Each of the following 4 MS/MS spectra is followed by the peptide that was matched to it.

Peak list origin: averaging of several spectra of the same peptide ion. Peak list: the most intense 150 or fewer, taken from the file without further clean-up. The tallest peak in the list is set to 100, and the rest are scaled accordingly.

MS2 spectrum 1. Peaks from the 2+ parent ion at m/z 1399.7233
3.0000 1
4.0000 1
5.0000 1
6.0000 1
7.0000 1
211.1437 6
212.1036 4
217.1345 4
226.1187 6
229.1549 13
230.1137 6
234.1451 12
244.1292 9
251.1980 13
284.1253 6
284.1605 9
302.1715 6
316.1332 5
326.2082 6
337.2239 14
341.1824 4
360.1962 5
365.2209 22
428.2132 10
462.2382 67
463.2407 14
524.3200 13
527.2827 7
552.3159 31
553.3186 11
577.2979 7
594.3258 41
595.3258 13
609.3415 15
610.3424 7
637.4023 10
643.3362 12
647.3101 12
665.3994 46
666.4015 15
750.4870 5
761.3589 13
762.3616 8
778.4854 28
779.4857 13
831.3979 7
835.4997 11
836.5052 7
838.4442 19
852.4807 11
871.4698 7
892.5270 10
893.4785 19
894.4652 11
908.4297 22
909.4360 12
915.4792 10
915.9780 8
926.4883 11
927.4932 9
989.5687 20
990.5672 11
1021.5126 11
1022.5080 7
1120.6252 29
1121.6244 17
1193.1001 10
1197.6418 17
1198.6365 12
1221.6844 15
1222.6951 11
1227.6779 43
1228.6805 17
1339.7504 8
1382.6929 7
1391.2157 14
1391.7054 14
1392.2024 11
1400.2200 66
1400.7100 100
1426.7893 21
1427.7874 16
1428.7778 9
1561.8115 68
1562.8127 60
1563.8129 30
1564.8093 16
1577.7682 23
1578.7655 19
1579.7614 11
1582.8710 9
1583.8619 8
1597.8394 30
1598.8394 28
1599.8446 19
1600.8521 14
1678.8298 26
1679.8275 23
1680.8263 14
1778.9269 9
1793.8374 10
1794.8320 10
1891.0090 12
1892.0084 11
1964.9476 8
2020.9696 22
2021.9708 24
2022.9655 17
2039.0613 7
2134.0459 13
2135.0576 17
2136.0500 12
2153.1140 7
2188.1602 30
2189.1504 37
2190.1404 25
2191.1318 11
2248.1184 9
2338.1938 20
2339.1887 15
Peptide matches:
- STLLHLLGGLDTPTSGDVIFNGQPMSK, probability 0.98
Monoisotopic mass: 2797.4320 Da
From protein: Lipoprotein-releasing system ATP-binding protein LolD (lolD, P75957)
Stretches of unproven order: S1-L3, L4-H5, P13-V18, G22-Q23, P24-M25, S26-K27
Explained peaks:
y2	234.1451
y4	462.2382
y6	647.3101
y7	761.3589
y8	908.4297
y9	1021.5126
y15	1577.7682
y17	1793.8374
y20	2020.9696
y21	2134.0459
b3	302.1715
b5	552.3159
b6	665.3994
b7	778.4854
b8	835.4997
b9	892.5270
b11	1120.6252
b12	1221.6844
b19	1891.0090
y16-NH3++	831.3979
b3-H2O	284.1605
a5	524.3200
a6	637.4023
a7	750.4870
parent-NH3++	1391.2157
int(QP)	226.1187
int(PMS)	316.1332
y4 isotope	463.2407
b5 isotope	553.3186
b6 isotope	666.4015
y7 isotope	762.3616
b7 isotope	779.4857
b8 isotope	836.5052
y8 isotope	909.4360
y9 isotope	1022.5080
b11 isotope	1121.6244
b12 isotope	1222.6951
parent-NH3++ isotope	1391.7054
parent-NH3++ 2nd isotope	1392.2024
y15 isotope	1578.7655
y15 2nd isotope	1579.7614
y17 isotope	1794.8320
b19 isotope	1892.0084
y20 isotope	2021.9708
y20 2nd isotope	2022.9655
y21 isotope	2135.0576
y21 2nd isotope	2136.0500

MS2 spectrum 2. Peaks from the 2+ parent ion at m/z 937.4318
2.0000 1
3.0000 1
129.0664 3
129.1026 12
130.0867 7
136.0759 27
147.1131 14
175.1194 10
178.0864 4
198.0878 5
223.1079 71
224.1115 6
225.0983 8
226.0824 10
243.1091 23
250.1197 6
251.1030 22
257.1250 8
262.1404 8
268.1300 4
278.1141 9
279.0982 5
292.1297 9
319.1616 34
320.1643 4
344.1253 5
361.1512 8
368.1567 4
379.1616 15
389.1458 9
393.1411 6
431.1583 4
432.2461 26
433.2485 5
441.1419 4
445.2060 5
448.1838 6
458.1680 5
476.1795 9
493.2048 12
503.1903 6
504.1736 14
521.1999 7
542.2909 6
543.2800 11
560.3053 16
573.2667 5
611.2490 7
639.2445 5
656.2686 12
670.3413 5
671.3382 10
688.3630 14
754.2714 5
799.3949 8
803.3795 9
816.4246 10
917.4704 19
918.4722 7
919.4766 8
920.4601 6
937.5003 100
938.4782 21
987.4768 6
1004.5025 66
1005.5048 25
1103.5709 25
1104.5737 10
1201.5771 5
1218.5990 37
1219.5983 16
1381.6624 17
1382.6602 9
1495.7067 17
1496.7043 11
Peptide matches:
- SYQNYDVSTQQQLGDK, probability 0.99
Monoisotopic mass: 1872.8490 Da
From protein: Vitamin B12 transporter BtuB (btuB, P06129)
Stretches of unproven order: S1-Y2
Explained peaks:
y1	147.1131
y2	262.1404
y3	319.1616
y4	432.2461
y5	560.3053
y6	688.3630
y7	816.4246
y8	917.4704
y9	1004.5025
y10	1103.5709
y11	1218.5990
y12	1381.6624
y13	1495.7067
b2	251.1030
b3	379.1616
b4	493.2048
b5	656.2686
y1-H2O	129.1026
y1-NH3	130.0867
y5-H2O	542.2909
y5-NH3	543.2800
y6-NH3	671.3382
y7-NH3	799.3949
y9-NH3	987.4768
y11-NH3	1201.5771
y14-H2O++	803.3795
b3-H2O	361.1512
b4-NH3	476.1795
b5-NH3	639.2445
b6-NH3	754.2714
a2	223.1079
int(QN)	243.1091
int(NY-CO)	250.1197
int(QQ)	257.1250
int(NY)	278.1141
int(YD)	279.0982
int(YQ)	292.1297
int(NYD)	393.1411
int(STQQ)	445.2060
int(QNYD)	521.1999
immonium Y	136.0759
a2 isotope	224.1115
y3 isotope	320.1643
y4 isotope	433.2485
y8 isotope	918.4722
y9 isotope	1005.5048
y10 isotope	1104.5737
y11 isotope	1219.5983
y12 isotope	1382.6602
y13 isotope	1496.7043

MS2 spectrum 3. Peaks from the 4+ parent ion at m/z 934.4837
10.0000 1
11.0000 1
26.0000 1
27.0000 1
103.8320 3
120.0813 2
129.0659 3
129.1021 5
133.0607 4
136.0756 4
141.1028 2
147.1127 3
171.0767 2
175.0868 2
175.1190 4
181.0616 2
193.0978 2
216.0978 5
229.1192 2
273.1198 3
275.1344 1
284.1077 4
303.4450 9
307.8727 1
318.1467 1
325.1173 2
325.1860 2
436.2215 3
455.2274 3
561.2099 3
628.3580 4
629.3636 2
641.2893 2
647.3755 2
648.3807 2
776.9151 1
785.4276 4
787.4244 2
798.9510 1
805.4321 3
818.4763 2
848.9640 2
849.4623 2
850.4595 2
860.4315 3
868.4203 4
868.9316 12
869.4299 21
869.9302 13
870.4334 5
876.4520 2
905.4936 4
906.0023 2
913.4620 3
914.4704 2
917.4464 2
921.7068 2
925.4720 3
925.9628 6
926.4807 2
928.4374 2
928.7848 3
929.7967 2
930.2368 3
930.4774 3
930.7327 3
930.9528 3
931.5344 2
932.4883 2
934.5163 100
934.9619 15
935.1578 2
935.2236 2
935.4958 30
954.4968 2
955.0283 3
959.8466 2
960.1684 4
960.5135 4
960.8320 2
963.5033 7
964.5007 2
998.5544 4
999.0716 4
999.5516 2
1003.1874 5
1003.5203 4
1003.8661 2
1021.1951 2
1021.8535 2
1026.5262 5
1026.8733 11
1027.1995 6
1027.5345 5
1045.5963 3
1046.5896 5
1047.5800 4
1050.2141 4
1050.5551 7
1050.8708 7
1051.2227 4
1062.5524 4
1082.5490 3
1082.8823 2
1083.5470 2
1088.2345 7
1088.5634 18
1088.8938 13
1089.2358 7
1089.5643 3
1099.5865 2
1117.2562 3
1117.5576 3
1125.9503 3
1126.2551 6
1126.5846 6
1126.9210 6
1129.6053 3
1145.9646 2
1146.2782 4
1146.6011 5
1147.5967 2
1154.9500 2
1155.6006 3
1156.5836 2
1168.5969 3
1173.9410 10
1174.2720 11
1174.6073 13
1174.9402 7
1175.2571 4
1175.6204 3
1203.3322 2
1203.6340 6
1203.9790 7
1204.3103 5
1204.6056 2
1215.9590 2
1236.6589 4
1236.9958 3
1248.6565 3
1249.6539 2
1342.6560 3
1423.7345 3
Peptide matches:
- TNGSLNAAEATETLRNALANNGKFTLVSAQQLSMAK, probability 0.90
Monoisotopic mass: 3733.9057 Da
From protein: Penicillin-binding protein activator LpoB (lpoB, P0AB38)
Stretches of unproven order: T1-N2, A8-E9, A10-N16, A17-L18, A19-K23, F24-L26, Q30-L32, M34-A35
Explained peaks:
y1	147.1127
y4	436.2215
y7	805.4321
y8	876.4520
y9	963.5033
y10	1062.5524
y13	1423.7345
y18++	954.4968
y20++	1046.5896
y27+++	959.8466
y29+++	1026.5262
y30+++	1050.2141
y31+++	1088.2345
y32+++	1125.9503
y33+++	1154.9500
y34+++	1173.9410
b2	216.0978
b3	273.1198
b23++	1156.5836
b33+++	1129.6053
y1-H2O	129.1021
y7-H2O	787.4244
b5-H2O	455.2274
b7-NH3	641.2893
b18-H2O++	905.4936
parent-NH3++++	930.2368
immonium F	120.0813
b18-H2O++ isotope	906.0023
parent-NH3++++ isotope	930.4774
parent-NH3++++ 2nd isotope	930.7327
y27+++ isotope	960.1684
y27+++ 2nd isotope	960.5135
y27+++ 3rd isotope	960.8320
y9 isotope	964.5007
y29+++ isotope	1026.8733
y29+++ 2nd isotope	1027.1995
y29+++ 3rd isotope	1027.5345
y30+++ isotope	1050.5551
y31+++ isotope	1088.5634
y31+++ 2nd isotope	1088.8938
y31+++ 3rd isotope	1089.2358
y34+++ isotope	1174.2720
y34+++ 2nd isotope	1174.6073
y34+++ 3rd isotope	1174.9402

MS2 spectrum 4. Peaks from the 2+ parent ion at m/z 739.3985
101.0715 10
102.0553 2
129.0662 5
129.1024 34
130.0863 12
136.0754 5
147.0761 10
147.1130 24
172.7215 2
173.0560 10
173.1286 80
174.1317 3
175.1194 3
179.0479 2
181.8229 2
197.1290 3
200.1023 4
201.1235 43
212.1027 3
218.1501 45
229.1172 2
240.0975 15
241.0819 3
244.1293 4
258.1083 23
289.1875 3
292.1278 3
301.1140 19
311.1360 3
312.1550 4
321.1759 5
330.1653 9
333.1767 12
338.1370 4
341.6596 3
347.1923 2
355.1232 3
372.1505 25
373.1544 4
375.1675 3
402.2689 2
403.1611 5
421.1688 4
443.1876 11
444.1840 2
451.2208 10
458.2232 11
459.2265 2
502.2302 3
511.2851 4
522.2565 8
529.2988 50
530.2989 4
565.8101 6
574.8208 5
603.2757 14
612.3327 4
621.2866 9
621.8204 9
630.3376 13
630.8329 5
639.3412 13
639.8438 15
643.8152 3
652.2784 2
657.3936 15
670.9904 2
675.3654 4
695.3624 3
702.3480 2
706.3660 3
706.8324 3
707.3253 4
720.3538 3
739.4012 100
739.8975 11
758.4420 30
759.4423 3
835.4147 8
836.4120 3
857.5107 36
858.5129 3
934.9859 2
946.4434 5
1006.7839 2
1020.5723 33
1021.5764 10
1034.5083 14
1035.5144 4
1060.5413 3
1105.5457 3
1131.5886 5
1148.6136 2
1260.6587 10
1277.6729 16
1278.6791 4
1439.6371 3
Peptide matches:
- TVEQYVTKPVDAK, probability 0.99
Monoisotopic mass: 1476.7824 Da
From protein: NADPH-dependent aldehyde reductase YqhD (yqhD, Q46856)
Stretches of unproven order: T1-V2, P9-V10
Explained peaks:
y1	147.1130
y2	218.1501
y3	333.1767
y5	529.2988
y6	657.3936
y7	758.4420
y8	857.5107
y9	1020.5723
y10++	574.8208
y11	1277.6729
y11++	639.3412
b2	201.1235
b3	330.1653
b4	458.2232
b5	621.2866
b6	720.3538
b11	1260.6587
y1-H2O	129.1024
y1-NH3	130.0863
y5-H2O	511.2851
y10-H2O++	565.8101
y11-H2O++	630.3376
b3-H2O	312.1550
b5-H2O	603.2757
b6-H2O	702.3480
b11-H2O++	621.8204
a2	173.1286
parent++	739.4012
int(PV)	197.1290
int(VE)	229.1172
int(EQ-H2O)	240.0975
int(EQ)	258.1083
int(QY)	292.1278
int(EQY-H2O)	403.1611
int(EQY)	421.1688
immonium Q	101.0715
immonium E	102.0553
immonium Y	136.0754
a2 isotope	174.1317
b4 isotope	459.2265
y5 isotope	530.2989
y11-H2O++ isotope	630.8329
y11++ isotope	639.8438
parent++ isotope	739.8975
y7 isotope	759.4423
y8 isotope	858.5129
y9 isotope	1021.5764
y11 isotope	1278.6791

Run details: Derived from Escherichia coli. Precursors were fragmented using HCD.